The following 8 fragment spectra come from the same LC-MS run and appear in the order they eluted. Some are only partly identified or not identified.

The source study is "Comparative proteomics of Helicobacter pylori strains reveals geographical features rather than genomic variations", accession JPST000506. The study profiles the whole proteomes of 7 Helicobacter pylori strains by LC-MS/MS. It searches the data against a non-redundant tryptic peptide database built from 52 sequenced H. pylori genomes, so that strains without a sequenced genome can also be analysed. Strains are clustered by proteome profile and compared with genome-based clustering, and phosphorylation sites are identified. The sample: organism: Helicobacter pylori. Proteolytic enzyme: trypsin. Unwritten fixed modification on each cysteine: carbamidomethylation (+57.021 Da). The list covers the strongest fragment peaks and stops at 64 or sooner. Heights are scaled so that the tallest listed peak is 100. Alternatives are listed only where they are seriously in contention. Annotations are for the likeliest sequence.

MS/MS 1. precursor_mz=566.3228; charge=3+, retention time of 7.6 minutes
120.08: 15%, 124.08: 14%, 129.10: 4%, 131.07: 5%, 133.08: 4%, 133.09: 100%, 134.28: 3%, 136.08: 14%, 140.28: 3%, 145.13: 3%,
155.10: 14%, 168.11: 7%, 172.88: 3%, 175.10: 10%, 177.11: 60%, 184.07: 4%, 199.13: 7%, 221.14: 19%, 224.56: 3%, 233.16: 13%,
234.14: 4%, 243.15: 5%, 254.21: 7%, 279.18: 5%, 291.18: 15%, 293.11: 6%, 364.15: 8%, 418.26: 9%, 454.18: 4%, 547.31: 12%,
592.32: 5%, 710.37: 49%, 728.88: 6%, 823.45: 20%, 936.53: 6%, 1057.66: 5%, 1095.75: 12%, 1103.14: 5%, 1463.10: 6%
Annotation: {"234.14": "y2", "418.26": "y4", "547.31": "y5", "710.37": "y6", "823.45": "y7", "936.53": "y8", "129.10": "y1-H2O", "243.15": "b2-H2O", "233.16": "a2", "364.15": "int. YEA", "120.08": "F immonium", "136.08": "Y immonium"}
Ranking:
#1 FLSGSGLVLIYEALSK [90%]
Precursor neutral mass: 1695.947 Da; Order taken from the database: F1-V8, A13-L14, S15-K16

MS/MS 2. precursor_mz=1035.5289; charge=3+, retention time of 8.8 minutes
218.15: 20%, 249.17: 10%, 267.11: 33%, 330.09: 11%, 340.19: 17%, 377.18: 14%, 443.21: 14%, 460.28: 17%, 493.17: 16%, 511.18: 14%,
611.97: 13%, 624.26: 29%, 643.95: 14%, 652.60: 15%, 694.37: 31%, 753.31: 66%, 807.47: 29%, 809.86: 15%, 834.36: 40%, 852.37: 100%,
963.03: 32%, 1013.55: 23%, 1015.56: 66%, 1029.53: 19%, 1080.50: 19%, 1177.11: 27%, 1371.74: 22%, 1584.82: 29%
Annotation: {"218.15": "y2", "460.28": "y4", "694.37": "y6", "807.47": "y7", "1015.56": "y9", "267.11": "b2", "511.18": "b4", "624.26": "b5", "753.31": "b6", "852.37": "b7", "1080.50": "b9", "493.17": "b4-H2O", "834.36": "b7-H2O", "1029.53": "parent-H2O 3+", "340.19": "int. PLE"}
Ranking:
#1 EHDELEVIDTPLEVDLEIAHLAYIEAK [90%]
Precursor neutral mass: 3103.565 Da; Order taken from the database: E1-H2, D3-E4, I8-D9, T10-I18, A19-H20, A22-Y23, I24-E25, A26-K27

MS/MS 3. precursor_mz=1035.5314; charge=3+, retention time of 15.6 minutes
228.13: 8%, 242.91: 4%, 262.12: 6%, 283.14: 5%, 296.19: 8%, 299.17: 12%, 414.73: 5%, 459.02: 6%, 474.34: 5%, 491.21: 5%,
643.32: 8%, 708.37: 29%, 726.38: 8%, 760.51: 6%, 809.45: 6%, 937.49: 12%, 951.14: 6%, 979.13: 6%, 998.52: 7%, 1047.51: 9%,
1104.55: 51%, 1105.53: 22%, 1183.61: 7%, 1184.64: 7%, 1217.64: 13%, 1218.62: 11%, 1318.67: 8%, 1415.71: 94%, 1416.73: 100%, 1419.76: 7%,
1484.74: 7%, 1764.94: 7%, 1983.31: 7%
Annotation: {"726.38": "y6", "1047.51": "y9", "1104.55": "y10", "1217.64": "y11", "1318.67": "y12", "1415.71": "y13", "708.37": "y13 2+", "809.45": "b8", "296.19": "b3-H2O", "228.13": "int. IN", "262.12": "int. FN", "283.14": "int. PNA", "643.32": "int. PNAVFN"}
Ranking:
#1 VTINPNAVFNIQNYTPTIGSAYTLFSMK [90%]
Precursor neutral mass: 3103.572 Da; Order taken from the database: V1-V8, F9-T15, S20-Y22, T23-K28

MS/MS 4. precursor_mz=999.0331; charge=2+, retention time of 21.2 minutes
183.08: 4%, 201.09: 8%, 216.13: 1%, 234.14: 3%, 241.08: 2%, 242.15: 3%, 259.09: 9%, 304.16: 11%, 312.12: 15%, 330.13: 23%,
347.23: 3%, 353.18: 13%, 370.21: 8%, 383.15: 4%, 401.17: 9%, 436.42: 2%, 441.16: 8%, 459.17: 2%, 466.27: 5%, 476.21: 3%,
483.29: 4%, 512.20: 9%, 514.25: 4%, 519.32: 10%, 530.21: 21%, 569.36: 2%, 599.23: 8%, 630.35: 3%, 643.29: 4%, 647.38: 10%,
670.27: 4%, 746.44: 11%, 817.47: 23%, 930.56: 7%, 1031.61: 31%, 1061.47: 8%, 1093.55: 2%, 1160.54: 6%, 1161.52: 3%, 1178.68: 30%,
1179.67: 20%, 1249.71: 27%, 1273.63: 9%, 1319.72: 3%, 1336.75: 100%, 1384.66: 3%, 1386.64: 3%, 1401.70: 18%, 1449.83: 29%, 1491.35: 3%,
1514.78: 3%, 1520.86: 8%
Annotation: {"304.16": "y2", "476.21": "y4", "1061.47": "y9", "1160.54": "y10", "1273.63": "y11", "1514.78": "y13", "242.15": "b2", "370.21": "b3", "483.29": "b4", "1384.66": "y12-NH3", "353.18": "b3-NH3", "466.27": "b4-NH3"}
Ranking:
#1 QLQLIQLVEVLEDGDER [99%]
Precursor neutral mass: 1996.052 Da; Order taken from the database: Q1-L2, I5-Q6, E9-D13, G14-D15, E16-R17

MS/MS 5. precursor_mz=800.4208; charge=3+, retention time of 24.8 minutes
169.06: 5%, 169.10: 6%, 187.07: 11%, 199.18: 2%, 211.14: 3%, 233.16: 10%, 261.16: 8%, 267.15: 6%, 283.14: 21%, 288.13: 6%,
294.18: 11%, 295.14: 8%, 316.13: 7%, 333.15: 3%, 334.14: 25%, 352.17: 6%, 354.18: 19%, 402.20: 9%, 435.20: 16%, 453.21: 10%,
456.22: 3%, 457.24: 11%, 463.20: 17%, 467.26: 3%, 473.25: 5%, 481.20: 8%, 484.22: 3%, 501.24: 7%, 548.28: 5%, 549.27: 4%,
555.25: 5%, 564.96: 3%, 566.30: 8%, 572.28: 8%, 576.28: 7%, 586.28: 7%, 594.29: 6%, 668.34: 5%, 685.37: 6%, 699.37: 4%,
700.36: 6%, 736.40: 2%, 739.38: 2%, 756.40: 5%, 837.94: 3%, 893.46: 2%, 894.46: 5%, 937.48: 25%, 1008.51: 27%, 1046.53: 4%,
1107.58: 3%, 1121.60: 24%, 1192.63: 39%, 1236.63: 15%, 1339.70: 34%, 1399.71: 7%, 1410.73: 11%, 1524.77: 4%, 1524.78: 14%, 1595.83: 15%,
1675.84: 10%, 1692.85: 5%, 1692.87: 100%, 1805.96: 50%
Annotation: {"294.18": "y2", "457.24": "y3", "586.28": "y4", "699.37": "y5", "937.48": "y7", "1008.51": "y8", "1121.60": "y9", "1192.63": "y10", "1339.70": "y11", "1410.73": "y12", "1524.78": "y13", "1595.83": "y14", "1692.87": "y15", "1805.96": "y16", "187.07": "b2", "334.14": "b3", "481.20": "b4", "594.29": "b5", "1675.84": "y15-NH3", "837.94": "y15-H2O 2+", "169.06": "b2-H2O", "316.13": "b3-H2O", "463.20": "b4-H2O", "576.28": "b5-H2O", "453.21": "a4", "566.30": "a5", "169.10": "int. PA", "211.14": "int. LP", "233.16": "int. FI-CO", "261.16": "int. FI", "267.15": "int. FF-CO", "283.14": "int. PAN", "295.14": "int. FF", "333.15": "int. NAF", "352.17": "int. GFF", "354.18": "int. PANA", "501.24": "int. PANAF", "572.28": "int. PANAFA"}
Ranking:
#1 EGFFILPANAFALAHTIEYFK [99%]
Precursor neutral mass: 2398.241 Da; Order taken from the database: E1-G2, H15-T16, F20-K21

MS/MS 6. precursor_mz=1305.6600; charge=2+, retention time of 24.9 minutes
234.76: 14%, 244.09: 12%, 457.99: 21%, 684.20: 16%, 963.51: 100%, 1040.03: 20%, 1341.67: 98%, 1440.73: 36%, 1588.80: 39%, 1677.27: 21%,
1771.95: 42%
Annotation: {"963.51": "y8", "1341.67": "y11", "1440.73": "y12", "1771.95": "y15", "244.09": "int. DQ"}
Ranking:
#1 LDQYYGVLAFVTNYPNLYDTLK [60%]
#2 other [40%]
Precursor neutral mass: 2609.305 Da

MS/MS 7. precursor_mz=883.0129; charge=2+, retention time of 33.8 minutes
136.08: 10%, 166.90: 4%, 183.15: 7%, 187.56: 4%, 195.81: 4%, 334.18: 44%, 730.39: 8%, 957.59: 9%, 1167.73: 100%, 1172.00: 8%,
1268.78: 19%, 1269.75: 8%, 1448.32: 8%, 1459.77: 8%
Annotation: {"957.59": "y9", "1167.73": "y11", "1268.78": "y12", "334.18": "b3", "136.08": "Y immonium"}
Ranking:
#1 YGIYTPIASELALLLK [90%]
Precursor neutral mass: 1764.011 Da; Order taken from the database: Y1-I3, P6-I7, A8-K16

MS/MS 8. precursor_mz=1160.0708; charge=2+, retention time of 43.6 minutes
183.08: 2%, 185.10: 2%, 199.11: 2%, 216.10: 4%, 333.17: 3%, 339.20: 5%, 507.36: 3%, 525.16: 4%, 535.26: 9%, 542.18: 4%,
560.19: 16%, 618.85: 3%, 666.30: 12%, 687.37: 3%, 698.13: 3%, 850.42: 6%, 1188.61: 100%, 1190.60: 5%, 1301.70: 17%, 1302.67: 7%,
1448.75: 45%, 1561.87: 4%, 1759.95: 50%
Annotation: {"333.17": "y3", "535.26": "y5", "666.30": "y6", "850.42": "y8", "1188.61": "y11", "1301.70": "y12", "1448.75": "y13", "1561.87": "y14", "1759.95": "y16", "560.19": "b5", "542.18": "b5-H2O", "199.11": "int. TP", "216.10": "int. NT", "339.20": "int. LPQ"}
Ranking:
#1 DNDNTPTLFLPQIALMAMGEK [90%]
Precursor neutral mass: 2318.127 Da; Order taken from the database: D1-T5, P6-T7, P11-I13, A14-L15, A17-M18, G19-K21